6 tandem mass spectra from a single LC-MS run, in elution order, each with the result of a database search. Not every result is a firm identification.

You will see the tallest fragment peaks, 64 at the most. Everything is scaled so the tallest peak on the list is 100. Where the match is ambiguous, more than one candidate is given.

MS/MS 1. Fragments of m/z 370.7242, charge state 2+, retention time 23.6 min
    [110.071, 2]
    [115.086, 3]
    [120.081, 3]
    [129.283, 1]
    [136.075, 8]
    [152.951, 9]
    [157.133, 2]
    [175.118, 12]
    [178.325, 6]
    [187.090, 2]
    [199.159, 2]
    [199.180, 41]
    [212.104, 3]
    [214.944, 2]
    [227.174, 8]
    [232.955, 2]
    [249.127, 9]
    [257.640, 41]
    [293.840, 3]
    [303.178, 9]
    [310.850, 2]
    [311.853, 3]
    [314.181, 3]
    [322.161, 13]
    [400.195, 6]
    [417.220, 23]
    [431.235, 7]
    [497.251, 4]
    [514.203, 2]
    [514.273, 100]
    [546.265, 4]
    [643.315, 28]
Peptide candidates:
- LLPNGAR (fairly confident, 90%)
Peak annotations: 514.273 y5+, 199.180 a2+, 257.640 y5++, 417.220 y4+, 175.118 y1+, 303.178 y3+, 249.127 y5-NH3++, 227.174 b2+, 400.195 y4-NH3+, 497.251 y5-NH3+, 314.181 y6++, 212.104 PN internal

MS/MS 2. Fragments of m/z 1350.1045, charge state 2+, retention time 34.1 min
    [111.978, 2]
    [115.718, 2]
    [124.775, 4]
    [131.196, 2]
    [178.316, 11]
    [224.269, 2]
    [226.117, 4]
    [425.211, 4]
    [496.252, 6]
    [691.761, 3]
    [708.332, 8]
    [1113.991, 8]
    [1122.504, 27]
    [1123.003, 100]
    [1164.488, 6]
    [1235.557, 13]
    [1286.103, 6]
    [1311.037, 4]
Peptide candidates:
- [+42.0106]-STPQPPTQSGQQQQGGGGGGNPDASYR (tentative, 60%)
Peak annotations: 1122.504 y23++, 708.332 y6+, 1113.991 y23-NH3++, 496.252 y4+, 1164.488 y13+, 425.211 y3+

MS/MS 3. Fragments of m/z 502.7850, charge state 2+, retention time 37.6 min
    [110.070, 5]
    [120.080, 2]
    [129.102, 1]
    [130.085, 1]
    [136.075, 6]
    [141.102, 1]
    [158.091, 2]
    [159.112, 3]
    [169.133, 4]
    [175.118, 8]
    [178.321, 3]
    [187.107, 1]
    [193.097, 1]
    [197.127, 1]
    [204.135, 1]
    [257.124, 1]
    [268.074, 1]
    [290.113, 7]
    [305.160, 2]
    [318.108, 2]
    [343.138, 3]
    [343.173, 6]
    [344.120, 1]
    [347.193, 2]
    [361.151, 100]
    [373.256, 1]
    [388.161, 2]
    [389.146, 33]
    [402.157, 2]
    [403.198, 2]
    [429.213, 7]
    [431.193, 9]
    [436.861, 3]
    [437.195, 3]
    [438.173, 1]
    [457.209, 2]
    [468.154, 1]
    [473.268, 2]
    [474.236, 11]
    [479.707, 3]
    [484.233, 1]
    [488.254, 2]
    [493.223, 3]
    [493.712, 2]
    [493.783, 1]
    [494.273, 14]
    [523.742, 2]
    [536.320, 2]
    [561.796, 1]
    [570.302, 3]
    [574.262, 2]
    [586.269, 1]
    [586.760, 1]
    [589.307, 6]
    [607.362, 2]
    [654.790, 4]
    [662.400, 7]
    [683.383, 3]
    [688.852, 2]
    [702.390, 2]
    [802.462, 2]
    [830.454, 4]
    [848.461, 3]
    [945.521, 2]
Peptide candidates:
- RADVQLFR (tentative, 50%)
Peak annotations: 494.273 prec-NH3++, 175.118 y1+, 662.400 y5+, 343.173 b3+, 830.454 b7+, 570.302 b5+, 683.383 b6+, 848.461 y7+, 120.080 F immonium, 305.160 y2-NH3+, 158.091 y1-NH3+, 802.462 a7+, 493.783 prec-H2O++

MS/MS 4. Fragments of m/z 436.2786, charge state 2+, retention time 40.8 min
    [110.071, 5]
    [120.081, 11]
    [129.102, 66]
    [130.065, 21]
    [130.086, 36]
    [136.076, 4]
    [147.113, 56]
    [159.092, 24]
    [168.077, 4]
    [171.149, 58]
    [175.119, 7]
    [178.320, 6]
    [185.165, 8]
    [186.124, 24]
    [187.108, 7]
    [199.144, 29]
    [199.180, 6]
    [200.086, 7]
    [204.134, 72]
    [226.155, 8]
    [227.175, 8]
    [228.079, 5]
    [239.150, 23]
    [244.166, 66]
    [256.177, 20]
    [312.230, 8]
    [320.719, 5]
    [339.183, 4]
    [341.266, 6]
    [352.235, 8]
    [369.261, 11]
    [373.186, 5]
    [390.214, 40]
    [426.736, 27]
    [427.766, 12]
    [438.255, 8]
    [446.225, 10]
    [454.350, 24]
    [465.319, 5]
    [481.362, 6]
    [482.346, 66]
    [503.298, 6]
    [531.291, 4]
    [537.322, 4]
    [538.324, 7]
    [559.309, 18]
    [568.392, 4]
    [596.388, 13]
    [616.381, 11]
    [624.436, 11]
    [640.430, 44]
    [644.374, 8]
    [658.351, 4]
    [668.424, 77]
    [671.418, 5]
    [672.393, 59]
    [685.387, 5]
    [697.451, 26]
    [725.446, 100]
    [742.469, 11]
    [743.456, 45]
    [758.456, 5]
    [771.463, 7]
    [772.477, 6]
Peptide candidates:
- VRIIWGK (fairly confident, 95%)
Peak annotations: 725.446 b6+, 668.424 b5+, 204.134 y2+, 129.102 y1-H2O+, 482.346 b4+, 147.113 y1+, 640.430 a5+, 390.214 y3+, 130.086 y1-NH3+, 697.451 a6+, 186.124 y2-H2O+, 454.350 a4+, 159.092 W immonium, 239.150 b2-NH3+, 256.177 b2+, 427.766 prec-NH3++, 616.381 y5+, 369.261 b3+, 227.175 II internal, 352.235 b3-NH3+, 187.108 y2-NH3+, 503.298 y4+, 772.477 y6+, 341.266 a3+, 199.180 II-CO internal, 465.319 b4-NH3+, 373.186 y3-NH3+

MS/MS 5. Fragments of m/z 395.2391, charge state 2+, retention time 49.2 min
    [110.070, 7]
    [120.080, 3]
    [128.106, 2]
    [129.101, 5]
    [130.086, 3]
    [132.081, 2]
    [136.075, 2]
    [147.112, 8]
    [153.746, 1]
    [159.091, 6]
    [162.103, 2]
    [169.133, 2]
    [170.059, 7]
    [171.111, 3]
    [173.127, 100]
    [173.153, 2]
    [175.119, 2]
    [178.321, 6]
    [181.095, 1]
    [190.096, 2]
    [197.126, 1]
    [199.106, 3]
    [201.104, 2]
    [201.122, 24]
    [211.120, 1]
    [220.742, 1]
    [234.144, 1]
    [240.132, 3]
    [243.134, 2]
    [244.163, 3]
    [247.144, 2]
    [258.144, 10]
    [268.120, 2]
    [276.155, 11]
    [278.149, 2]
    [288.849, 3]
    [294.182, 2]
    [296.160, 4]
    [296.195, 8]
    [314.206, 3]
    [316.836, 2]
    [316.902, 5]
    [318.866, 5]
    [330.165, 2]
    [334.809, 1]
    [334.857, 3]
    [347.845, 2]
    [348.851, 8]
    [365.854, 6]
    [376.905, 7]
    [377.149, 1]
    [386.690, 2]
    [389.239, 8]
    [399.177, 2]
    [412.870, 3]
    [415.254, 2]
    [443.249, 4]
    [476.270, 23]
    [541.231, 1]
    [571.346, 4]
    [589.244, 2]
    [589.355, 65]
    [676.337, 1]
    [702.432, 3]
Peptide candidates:
- SILSLEK (tentative, 60%)
- SLISIEK (doubtful, 30%)
Peak annotations (best match): 173.127 a2+, 589.355 y5+, 201.122 b2+, 476.270 y4+, 276.155 y2+, 258.144 y2-H2O+, 147.112 y1+, 389.239 y3+, 296.195 b3-H2O+, 129.101 y1-H2O+, 443.249 LSLE internal, 571.346 y5-H2O+, 130.086 y1-NH3+, 702.432 y6+, 314.206 b3+, 330.165 SLE internal, 243.134 LE internal

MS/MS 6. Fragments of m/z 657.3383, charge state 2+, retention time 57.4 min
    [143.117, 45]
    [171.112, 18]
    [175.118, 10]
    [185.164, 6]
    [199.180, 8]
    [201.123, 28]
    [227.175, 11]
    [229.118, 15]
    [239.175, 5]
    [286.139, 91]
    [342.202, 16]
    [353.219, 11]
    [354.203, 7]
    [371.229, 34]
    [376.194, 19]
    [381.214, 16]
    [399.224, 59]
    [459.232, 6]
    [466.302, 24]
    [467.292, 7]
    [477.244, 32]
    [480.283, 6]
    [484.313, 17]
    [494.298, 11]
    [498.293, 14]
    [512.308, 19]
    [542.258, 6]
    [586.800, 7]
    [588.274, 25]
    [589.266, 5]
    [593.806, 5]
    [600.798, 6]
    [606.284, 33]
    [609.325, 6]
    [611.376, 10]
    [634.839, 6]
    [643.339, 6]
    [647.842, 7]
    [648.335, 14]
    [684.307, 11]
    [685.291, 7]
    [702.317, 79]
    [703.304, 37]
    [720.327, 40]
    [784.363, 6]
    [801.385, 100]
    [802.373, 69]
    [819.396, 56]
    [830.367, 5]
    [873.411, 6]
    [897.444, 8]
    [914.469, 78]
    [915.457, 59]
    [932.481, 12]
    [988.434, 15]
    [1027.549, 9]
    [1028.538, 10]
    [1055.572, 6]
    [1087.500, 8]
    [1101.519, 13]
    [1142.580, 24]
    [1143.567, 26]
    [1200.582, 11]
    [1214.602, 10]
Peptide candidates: no confident match

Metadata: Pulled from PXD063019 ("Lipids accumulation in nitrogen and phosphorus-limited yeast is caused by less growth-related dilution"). The study covers Yarrowia lipolytica and Rhodotorula toruloides. Conditions of this sample: strain: IFO0880; material: cells; method: label-free data-dependent acquisition, Orbitrap Fusion Lumos. The digest was prepared with trypsin. The spectra were recorded with HCD fragmentation.